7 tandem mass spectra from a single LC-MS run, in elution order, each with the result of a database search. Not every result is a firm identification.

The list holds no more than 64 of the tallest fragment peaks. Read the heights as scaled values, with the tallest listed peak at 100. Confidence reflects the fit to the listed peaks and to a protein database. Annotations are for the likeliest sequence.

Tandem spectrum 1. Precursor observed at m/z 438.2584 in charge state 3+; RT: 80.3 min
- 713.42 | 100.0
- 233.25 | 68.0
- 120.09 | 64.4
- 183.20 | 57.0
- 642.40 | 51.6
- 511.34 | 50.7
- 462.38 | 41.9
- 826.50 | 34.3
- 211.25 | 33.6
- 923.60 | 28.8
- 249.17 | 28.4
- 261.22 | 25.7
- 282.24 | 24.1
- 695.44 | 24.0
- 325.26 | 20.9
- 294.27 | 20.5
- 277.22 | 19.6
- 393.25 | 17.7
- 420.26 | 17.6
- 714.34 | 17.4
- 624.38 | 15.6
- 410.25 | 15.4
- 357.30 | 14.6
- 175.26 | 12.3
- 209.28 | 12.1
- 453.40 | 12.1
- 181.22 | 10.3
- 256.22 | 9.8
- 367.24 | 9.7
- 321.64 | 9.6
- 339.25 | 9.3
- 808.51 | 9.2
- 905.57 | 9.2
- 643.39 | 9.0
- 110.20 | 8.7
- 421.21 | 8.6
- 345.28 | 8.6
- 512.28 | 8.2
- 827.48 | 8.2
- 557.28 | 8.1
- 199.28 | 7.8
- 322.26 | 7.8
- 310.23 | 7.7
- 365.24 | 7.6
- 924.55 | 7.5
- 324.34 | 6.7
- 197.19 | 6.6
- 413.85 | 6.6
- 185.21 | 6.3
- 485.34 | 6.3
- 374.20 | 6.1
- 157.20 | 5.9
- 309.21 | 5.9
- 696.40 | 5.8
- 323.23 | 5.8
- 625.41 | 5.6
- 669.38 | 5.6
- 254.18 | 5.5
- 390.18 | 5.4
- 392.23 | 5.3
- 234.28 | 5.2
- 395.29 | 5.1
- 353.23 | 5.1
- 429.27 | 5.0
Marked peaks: 175.26 y_1 +R; 345.28 y_3 +GI; 642.40 y_6 +LT(-18.01)T; 321.64 y_6 2+; 713.42 y_7 +A; 357.30 y_7 2+; 826.50 y_8 +L; 413.85 y_8 2+; 923.60 y_9 +P; 462.38 y_9 2+; 261.22 b_2 +IF; 390.18 b_3 +E; 157.20 y_1-H2O; 429.27 y_4-NH3; 511.34 y_5-H2O; 624.38 y_6-H2O; 695.44 y_7-H2O; 808.51 y_8-H2O; 905.57 y_9-H2O; 453.40 y_9-H2O 2+; 233.25 a_2; 120.09 F immonium; 643.39 y_6 13C; 714.34 y_7 13C; 827.48 y_8 13C; 924.55 y_9 13C
Candidate: IFEPLALT(-18.01)TGIR (low, 55%); else IFEPLALTT(-18.01)GIR (very low, 35%)
These differ only in where the modification sits.
Precursor neutral mass: 1311.753 Da

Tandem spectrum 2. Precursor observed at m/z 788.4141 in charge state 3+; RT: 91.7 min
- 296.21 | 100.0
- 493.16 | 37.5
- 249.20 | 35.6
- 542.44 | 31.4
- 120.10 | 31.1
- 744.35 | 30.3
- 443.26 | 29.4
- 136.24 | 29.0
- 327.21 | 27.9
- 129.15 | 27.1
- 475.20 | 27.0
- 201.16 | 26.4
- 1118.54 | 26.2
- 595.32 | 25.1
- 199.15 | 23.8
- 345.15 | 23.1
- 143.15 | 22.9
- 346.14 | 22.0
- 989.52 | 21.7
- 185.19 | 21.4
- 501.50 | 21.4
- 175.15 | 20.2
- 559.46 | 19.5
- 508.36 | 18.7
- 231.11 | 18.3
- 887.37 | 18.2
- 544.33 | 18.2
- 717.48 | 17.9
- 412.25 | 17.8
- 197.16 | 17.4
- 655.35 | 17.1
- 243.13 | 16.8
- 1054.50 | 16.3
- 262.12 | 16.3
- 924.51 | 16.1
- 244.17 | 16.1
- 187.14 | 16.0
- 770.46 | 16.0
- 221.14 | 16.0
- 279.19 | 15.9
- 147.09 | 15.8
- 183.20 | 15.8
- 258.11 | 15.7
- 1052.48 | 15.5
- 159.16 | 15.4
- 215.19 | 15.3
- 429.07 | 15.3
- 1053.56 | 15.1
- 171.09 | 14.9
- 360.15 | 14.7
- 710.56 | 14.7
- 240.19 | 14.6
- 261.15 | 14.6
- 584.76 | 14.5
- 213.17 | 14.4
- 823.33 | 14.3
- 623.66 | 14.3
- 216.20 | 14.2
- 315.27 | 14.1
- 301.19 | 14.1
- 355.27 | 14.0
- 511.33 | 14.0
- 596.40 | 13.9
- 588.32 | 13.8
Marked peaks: -
Candidate: none found
Precursor neutral mass: 2362.220 Da

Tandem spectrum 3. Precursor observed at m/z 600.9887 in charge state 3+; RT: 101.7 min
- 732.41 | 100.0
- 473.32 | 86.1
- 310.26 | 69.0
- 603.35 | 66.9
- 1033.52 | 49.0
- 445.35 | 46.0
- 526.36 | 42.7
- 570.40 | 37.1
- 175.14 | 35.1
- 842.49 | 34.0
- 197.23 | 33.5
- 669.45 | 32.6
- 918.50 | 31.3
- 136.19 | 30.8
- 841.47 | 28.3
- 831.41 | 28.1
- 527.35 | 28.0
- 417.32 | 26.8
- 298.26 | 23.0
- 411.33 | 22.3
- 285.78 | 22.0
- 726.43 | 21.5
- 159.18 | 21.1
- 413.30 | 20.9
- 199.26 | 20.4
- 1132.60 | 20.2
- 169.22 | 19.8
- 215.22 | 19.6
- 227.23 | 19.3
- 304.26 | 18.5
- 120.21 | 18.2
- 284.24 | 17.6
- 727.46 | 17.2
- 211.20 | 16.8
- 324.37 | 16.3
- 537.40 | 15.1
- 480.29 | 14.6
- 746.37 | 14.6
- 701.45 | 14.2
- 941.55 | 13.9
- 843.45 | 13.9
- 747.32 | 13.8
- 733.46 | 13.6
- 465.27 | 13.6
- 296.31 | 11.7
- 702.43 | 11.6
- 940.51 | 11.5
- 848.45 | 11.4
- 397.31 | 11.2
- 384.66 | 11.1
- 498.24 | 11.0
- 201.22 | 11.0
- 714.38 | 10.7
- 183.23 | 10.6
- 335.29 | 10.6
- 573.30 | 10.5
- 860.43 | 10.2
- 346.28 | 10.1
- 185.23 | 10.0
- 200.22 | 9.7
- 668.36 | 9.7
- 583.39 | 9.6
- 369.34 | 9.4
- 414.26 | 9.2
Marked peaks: 175.14 y_1 +R; 304.26 y_2 +E; 417.32 y_3 +I; 603.35 y_4 +W; 732.41 y_5 +E; 918.50 y_7 +SV; 1033.52 y_8 +D; 1132.60 y_9 +V; 746.37 y_12 2+ +YPV; 197.23 b_2 +(+26.02)-LG; 310.26 b_3 +L; 473.32 b_4 +Y; 570.40 b_5 +P; 669.45 b_6 +V; 714.38 y_5-H2O; 526.36 b_10-H2O 2+; 169.22 a_2; 445.35 a_4; 831.41 y_6 or y_14 2+; 136.19 Y immonium; 159.18 W immonium; 733.46 y_5 13C
Candidate: (+26.02)-LGLYPVVDSVEWIER (high, 90%)
Modifications: an acetaldehyde adduct on the N-terminus | Backbone bonds with an ion: 12 of 14 | Precursor neutral mass: 1799.944 Da

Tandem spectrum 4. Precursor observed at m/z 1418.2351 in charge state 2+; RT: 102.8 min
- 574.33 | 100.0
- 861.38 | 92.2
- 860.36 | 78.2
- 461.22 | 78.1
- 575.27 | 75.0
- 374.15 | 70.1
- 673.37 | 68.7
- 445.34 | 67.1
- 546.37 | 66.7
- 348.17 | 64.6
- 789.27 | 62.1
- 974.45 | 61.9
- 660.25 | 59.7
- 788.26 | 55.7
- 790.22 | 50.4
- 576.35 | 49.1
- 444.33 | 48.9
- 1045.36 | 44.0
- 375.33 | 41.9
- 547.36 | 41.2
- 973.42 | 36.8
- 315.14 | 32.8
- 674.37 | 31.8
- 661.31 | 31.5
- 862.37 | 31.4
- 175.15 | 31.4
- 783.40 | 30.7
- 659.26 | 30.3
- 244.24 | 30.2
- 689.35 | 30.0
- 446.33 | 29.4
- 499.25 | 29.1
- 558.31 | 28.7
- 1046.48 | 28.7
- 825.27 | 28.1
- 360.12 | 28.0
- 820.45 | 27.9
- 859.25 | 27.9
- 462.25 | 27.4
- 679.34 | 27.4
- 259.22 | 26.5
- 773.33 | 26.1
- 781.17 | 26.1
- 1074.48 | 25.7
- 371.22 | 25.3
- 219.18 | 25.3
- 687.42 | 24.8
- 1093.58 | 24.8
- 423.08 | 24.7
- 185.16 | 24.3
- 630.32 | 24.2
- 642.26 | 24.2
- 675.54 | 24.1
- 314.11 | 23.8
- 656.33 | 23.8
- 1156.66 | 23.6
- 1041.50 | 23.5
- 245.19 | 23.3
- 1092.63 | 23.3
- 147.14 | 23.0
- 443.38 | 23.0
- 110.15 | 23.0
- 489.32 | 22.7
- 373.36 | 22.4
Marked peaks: 175.15 y_1 +R; 576.35 y_5; 673.37 y_6 +P; 820.45 y_7 +F; 374.15 b_3 +IIM(+15.99); 445.34 b_4 +A; 574.33 b_5 +E; 687.42 b_6 +I; 558.31 y_5-H2O; 656.33 y_6-NH3; 546.37 a_5; 674.37 y_6 13C
Candidate: IIM(+15.99)AEIPSLLGNVTVIN(+0.98)GYFPQGESR (very low, 25%); else IIM(+15.99)AEIPSLLGNVTVINGYFPQGESR as its M+1 isotope (very low, 10%); else IIM(+15.99)AEIPSLLGN(+0.98)VTVINGYFPQGESR (very low, 10%); else none of these (low, 55%)
Precursor neutral mass: 2834.456 Da

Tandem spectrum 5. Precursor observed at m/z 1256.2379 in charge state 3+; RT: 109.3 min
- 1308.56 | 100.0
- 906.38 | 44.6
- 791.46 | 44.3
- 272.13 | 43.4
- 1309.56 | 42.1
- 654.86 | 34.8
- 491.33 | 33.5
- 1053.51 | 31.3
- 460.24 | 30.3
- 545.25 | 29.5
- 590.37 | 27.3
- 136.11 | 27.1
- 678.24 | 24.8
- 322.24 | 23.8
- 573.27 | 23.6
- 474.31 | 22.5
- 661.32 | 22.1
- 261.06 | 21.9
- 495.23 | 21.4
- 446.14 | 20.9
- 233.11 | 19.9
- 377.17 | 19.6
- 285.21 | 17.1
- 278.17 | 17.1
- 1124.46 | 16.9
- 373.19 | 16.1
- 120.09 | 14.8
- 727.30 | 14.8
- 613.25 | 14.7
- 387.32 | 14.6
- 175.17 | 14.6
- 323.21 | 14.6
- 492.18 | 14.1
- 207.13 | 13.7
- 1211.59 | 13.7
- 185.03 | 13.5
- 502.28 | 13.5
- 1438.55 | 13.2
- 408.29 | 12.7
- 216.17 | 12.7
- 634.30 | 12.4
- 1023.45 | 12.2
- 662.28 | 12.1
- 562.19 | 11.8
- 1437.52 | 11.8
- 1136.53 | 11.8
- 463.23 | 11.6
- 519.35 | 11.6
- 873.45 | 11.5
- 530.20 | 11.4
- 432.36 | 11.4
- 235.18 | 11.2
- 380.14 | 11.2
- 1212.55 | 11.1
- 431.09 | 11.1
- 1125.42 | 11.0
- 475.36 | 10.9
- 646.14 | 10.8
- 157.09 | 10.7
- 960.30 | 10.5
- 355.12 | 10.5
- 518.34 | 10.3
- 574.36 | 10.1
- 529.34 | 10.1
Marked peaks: 175.17 y_1 +R; 272.13 y_2 +P; 373.19 y_3 +T; 460.24 y_4 +S; 678.24 y_5 +W(+31.99); 791.46 y_6 +L; 906.38 y_7 +D; 1053.51 y_8 +F; 1124.46 y_9 +A; 1211.59 y_10 +S; 1308.56 y_11 +P; 654.86 y_11 2+; 1437.52 y_12 +E; 491.33 b_5; 590.37 b_6 +V; 1023.45 b_10; 1136.53 b_11 +I; 157.09 y_1-H2O; 661.32 y_5-NH3; 573.27 b_6-NH3; 463.23 a_5; 120.09 F immonium; 136.11 Y immonium; 492.18 b_5 13C; 574.36 b_6-NH3 13C; 662.28 y_5-NH3 13C; 1125.42 y_9 13C; 1212.55 y_10 13C; 1309.56 y_11 13C; 1438.55 y_12 13C
Candidate: GGVNYVFDNGISPYFSYSQSFEPSAFDLW(+31.99)STPR (high, 90%)
Modifications: dioxidation on W29 | Backbone bonds with an ion: 16 of 32 | Precursor neutral mass: 3765.692 Da

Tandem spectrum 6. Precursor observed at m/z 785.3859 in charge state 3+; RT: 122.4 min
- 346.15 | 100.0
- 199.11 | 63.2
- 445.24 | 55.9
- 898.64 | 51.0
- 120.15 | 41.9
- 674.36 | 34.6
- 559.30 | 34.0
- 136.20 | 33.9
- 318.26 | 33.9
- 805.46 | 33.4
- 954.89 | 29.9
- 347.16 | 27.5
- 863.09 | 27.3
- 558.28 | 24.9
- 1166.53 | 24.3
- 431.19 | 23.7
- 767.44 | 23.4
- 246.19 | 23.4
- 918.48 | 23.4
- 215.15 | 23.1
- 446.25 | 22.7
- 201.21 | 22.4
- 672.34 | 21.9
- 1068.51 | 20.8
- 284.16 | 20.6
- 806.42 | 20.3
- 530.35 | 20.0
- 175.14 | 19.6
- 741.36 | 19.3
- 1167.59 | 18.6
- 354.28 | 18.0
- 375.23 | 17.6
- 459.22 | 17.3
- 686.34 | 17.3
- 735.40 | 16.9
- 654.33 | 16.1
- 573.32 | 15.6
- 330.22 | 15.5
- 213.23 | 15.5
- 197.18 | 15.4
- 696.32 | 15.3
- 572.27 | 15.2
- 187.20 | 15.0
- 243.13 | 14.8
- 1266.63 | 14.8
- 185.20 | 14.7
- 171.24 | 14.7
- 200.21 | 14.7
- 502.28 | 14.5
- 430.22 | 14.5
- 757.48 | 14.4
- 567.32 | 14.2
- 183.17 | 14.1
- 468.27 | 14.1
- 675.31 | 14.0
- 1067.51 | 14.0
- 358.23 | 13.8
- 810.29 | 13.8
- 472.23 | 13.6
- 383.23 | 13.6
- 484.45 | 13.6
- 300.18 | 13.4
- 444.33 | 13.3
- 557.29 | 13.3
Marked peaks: -
Candidate: no reliable match
Precursor neutral mass: 2353.136 Da

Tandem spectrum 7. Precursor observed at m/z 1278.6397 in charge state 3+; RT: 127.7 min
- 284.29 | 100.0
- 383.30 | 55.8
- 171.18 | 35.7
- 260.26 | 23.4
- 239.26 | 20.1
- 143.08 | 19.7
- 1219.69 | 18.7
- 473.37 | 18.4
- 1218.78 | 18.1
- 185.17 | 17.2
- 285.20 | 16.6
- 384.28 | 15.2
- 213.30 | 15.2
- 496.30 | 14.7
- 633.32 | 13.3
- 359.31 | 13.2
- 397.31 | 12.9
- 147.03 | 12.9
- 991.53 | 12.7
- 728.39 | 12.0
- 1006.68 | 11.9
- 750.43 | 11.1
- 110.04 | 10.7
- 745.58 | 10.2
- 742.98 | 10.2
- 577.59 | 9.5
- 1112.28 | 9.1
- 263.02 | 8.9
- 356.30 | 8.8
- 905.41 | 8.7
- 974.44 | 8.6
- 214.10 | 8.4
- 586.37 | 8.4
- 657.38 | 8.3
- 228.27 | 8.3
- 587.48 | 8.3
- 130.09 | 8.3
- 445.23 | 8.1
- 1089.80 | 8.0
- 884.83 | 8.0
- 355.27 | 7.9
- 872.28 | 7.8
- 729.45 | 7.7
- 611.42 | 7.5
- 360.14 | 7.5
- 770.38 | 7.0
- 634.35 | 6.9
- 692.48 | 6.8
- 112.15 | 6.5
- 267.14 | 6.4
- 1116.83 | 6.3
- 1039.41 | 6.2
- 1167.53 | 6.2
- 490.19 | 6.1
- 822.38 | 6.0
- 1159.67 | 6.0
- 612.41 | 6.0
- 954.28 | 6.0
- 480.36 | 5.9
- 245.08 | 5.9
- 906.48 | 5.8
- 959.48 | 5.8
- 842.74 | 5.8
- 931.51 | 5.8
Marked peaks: 147.03 y_1 +K; 260.26 y_2 +L; 359.31 y_3 +V; 473.37 y_4 +N; 586.37 y_5 +L; 657.38 y_6 +A; 728.39 y_7 +A; 1006.68 y_9 +YD; 1218.78 y_11 +PD; 742.98 y_13 2+ +HE; 171.18 b_2 +AV; 284.29 b_3 +I; 383.30 b_4 +V; 633.32 b_6 +LD(+21.98); 991.53 b_9 +END; 974.44 b_9-NH3; 496.30 b_5 or b_9 2+; 110.04 H immonium; 384.28 b_4 13C; 634.35 b_6 13C
Candidate: AVIVLDENDNVIFSQLVDEITHEPDYDAALNVLK + a sodium ion in place of a proton (+21.982 Da) (site open) (low, 40%); else none of these (low, 60%)
Precursor neutral mass: 3832.897 Da

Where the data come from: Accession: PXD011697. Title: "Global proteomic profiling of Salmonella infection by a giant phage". The study asks whether mass spectrometry can characterise the proteome of the giant Salmonella phage SPN3US during liquid infection of Salmonella Typhimurium. Cultures were infected with phage or mock-infected with buffer and sampled at several time points after infection. Whole-cell proteins were separated by SDS-PAGE and each lane was cut into slices for LC-MS/MS. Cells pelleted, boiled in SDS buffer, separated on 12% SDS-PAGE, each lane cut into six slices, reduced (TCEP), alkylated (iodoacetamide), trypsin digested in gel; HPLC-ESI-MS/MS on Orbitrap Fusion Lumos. Digestion of the proteins employed trypsin. Instrument = Orbitrap Fusion Lumos. Fragment tolerance: 0.5 m/z.